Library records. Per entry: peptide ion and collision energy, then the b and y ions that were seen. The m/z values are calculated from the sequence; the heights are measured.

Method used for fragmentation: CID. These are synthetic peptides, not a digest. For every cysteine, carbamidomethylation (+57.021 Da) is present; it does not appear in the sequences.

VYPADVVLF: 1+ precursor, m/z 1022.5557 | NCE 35
360.192/1 b3
378.239/1 y3
431.229/1 b4
477.307/1 y4
546.256/7 b5
592.334/1 y5
645.324/29 b6
744.393/61 b7
760.424/47 y7
857.477/100 b8
923.487/1 y8

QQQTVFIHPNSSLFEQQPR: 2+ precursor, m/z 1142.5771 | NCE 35
385.183/1 b3
400.230/2 y3
528.289/6 y4
540.285/1 b9^2
546.278/1 y9^2
585.299/1 b5
597.307/1 b10^2
603.299/1 y10^2
651.826/1 y11^2
657.331/3 y5
684.339/1 b12^2
720.355/4 y12^2
732.367/2 b6
804.400/6 y6
814.415/1 b14^2
845.452/3 b7
850.431/13 y14^2
878.936/1 b15^2
899.965/3 y15^2
917.484/4 y7
950.489/2 y16^2
982.510/17 b8
1004.516/3 y8
1014.518/5 y17^2
1055.521/2 b18^2
1078.548/4 y18^2
1079.563/5 b9
1091.548/4 y9
1193.606/1 b10
1205.591/3 y10
1302.644/100 y11
1367.670/1 b12
1439.703/65 y12
1480.754/1 b13
1552.787/8 y13
1627.823/1 b14
1699.855/15 y14
1756.865/1 b15
1798.923/2 y15
1884.924/1 b16
1899.971/1 y16

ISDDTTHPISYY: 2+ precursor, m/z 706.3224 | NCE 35
201.123/1 b2
316.150/3 b3
345.145/36 y2
390.190/1 y6^2
431.177/11 b4
432.177/19 y3
434.196/1 b8^2
490.738/6 b9^2
491.237/2 y8^2
532.225/4 b5
534.254/6 b10^2
545.261/4 y4
606.264/17 y10^2
615.786/82 b11^2
633.273/4 b6
642.313/65 y5
649.780/5 y11^2
770.332/57 b7
779.372/15 y6
867.384/28 b8
880.420/15 y7
980.468/100 b9
981.468/50 y8
1067.500/61 b10
1096.495/10 y9
1211.521/39 y10
1230.564/46 b11
1298.554/17 y11

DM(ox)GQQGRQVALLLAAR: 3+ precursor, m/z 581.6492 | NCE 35
175.119/2 y1
246.156/13 y2
263.070/4 b2
272.184/1 y5^2
317.193/31 y3
320.091/1 b3
328.726/1 y6^2
364.245/1 y7^2
395.169/2 b7^2
430.277/57 y4
448.150/3 b4
459.198/10 b8^2
508.733/30 b9^2
543.361/44 y5
544.251/67 b10^2
555.859/3 y10^2
584.370/1 y11^2
600.793/66 b11^2
633.230/1 b6
648.399/20 y12^2
656.445/36 y6
657.335/100 b12^2
712.428/2 y13^2
713.877/56 b13^2
727.482/41 y7
740.939/43 y14^2
749.396/40 b14^2
789.331/2 b7
814.457/1 y15^2
826.551/5 y8
917.389/1 b8
954.609/1 y9
1016.458/1 b9
1087.495/2 b10
1200.579/1 b11
1295.791/1 y12

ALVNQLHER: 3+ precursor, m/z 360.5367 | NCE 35
152.584/1 y2^2
175.119/1 y1
185.128/15 b2
221.114/1 y3^2
277.656/2 y4^2
284.197/2 b3
304.162/1 y2
341.685/1 y5^2
398.707/9 y6^2
441.220/1 y3
448.241/100 y7^2
453.246/1 b8^2
504.783/5 y8^2
526.298/1 b5
554.305/1 y4
639.382/1 b6
682.363/1 y5
796.406/1 y6

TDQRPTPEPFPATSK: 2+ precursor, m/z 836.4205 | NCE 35
234.145/1 y2
335.193/4 y3
374.205/1 y7^2
398.701/1 b7^2
406.230/1 y4
463.222/1 b8^2
487.253/1 y9^2
501.242/7 b4
503.282/25 y5
511.749/1 b9^2
585.283/1 b10^2
586.303/2 y11^2
598.294/3 b5
633.809/2 b11^2
650.351/2 y6
664.354/2 y12^2
669.328/2 b12^2
699.342/6 b6
719.852/67 b13^2
728.383/100 y13^2
747.404/24 y7
763.368/5 b14^2
785.897/2 y14^2
796.395/6 b7
876.446/1 y8
925.437/27 b8
973.499/6 y9
1022.490/2 b9
1074.547/1 y10
1169.559/37 b10
1171.599/14 y11
1266.611/1 b11
1327.700/2 y12
1337.648/6 b12
1438.696/3 b13
1525.728/2 b14

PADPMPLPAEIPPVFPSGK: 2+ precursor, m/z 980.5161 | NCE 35
284.124/5 b3
291.166/1 y3
381.177/5 b4
388.219/13 y4
471.276/1 y9^2
512.217/15 b5
535.287/11 y5
571.316/1 y11^2
609.270/2 b6
619.843/9 y12^2
634.356/1 y6
676.385/1 y13^2
722.354/25 b7
724.911/15 y14^2
731.409/5 y7
790.431/2 y15^2
819.407/3 b8
828.461/100 y8
838.958/58 y16^2
890.444/4 b9
896.471/12 y17^2
931.990/1 y18^2
941.545/13 y9
1019.487/7 b10
1070.588/6 y10
1132.571/52 b11
1141.625/3 y11
1229.623/2 b12
1238.678/79 y12
1351.762/4 y13
1425.745/12 b14
1448.815/64 y14
1572.813/16 b15
1579.855/2 y15
1669.866/1 b16
1676.908/5 y16
1756.898/1 b17
1813.919/1 b18